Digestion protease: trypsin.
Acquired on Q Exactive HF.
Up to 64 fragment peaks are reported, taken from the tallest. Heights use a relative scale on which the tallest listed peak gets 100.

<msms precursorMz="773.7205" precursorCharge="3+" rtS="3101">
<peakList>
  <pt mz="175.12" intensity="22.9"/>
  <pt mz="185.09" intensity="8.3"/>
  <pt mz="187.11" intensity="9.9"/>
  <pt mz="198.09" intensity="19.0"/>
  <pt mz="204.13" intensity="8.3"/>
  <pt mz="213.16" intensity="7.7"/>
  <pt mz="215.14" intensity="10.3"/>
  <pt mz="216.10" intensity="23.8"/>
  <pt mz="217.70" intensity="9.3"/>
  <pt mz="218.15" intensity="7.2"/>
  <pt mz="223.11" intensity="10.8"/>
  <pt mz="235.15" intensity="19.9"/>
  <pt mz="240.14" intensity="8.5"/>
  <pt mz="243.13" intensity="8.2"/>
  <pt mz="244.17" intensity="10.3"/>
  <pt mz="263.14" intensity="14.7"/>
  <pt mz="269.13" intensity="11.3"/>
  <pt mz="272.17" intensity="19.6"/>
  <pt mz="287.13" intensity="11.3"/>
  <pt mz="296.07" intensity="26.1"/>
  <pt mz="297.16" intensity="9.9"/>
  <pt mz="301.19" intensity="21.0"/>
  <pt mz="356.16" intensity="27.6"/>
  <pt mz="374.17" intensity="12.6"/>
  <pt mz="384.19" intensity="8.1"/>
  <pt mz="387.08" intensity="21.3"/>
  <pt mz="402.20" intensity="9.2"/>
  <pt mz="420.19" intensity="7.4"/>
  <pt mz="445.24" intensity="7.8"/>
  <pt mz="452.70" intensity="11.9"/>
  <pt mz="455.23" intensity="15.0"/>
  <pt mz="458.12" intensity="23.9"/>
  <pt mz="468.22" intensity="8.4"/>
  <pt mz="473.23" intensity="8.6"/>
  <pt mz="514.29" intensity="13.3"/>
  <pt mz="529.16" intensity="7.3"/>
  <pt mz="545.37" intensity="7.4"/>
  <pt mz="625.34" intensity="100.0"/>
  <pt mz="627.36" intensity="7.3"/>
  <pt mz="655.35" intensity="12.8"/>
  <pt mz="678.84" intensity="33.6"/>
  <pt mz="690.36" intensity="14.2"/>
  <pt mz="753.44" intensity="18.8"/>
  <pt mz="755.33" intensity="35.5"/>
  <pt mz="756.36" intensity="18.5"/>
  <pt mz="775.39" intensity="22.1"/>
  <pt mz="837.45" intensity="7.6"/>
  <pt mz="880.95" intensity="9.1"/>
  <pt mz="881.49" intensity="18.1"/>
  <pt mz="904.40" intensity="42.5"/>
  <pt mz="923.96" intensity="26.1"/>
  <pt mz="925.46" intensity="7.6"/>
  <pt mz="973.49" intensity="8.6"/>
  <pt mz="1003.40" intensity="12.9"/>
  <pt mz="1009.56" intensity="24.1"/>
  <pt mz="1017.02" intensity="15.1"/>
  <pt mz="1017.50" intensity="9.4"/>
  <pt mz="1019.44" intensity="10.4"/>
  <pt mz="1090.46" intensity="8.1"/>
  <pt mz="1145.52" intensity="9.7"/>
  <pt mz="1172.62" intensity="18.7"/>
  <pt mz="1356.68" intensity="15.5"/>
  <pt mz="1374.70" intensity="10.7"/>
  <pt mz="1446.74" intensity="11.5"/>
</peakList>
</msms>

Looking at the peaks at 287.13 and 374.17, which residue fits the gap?
The observed gap, 87.04, agrees with the residue mass of serine (S), 87.03.

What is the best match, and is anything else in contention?
ASQSVSSNLAW[+15.9949]YQQKPGQAPR (confidence 0.90)

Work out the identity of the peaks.
y1: 175.12
b3-H2O: 269.13
y2: 272.17
b3: 287.13
internal QAP: 297.16
b4-H2O: 356.16
b4: 374.17
internal YQQ: 420.19
a5: 445.24
b5-H2O: 455.23
b5: 473.23
y6: 625.34
y7: 753.44
y8: 881.49
y16++: 923.96
y17++: 973.49
y9: 1009.56
y18++: 1017.02
y10: 1172.62
y11: 1374.70